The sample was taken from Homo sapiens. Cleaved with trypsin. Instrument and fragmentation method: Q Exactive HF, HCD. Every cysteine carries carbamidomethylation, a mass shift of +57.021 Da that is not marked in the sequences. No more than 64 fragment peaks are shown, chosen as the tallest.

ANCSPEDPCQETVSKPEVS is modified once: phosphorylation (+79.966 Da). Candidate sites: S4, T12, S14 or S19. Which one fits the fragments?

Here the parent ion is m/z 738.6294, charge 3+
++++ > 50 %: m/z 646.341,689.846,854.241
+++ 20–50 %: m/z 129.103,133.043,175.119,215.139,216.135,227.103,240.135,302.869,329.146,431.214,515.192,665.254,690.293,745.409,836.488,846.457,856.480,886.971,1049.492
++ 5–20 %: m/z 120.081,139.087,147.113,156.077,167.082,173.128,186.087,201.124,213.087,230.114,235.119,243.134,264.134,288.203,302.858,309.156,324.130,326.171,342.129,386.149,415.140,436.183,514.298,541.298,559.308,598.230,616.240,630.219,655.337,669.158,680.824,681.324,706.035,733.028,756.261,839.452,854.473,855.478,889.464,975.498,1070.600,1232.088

Looking at y8 at 846.457, b7 at 854.241 and y9 at 975.498, the match is with S4, not with T12. A modification at S4 accounts for y6 at 646.341, y8 at 846.457 and b7 at 854.241, whereas one at S14 does not. The observation of y4 at 431.214, y6 at 646.341 and b7 at 854.241 is consistent with S4 and inconsistent with S19. The site is S4, and the peptide is written ANCS[Phospho]PEDPCQETVSKPEVS.

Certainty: secure, 99%
Fragment assignments:
b7 854.241
y6 646.341
y4 431.214
y8 846.457
y7 745.409
int. PCQE 515.192
imm C(cam) 133.043
y5-H2O 541.298
int. PCQ 386.149
y12++ isotope 681.324
b4-H3PO4 415.140
y9 975.498
int. PEV 326.171
b2 186.087
b7-H3PO4 756.261
y12++ 680.824
int. PED 342.129
int. PCQET 616.240
y5 559.308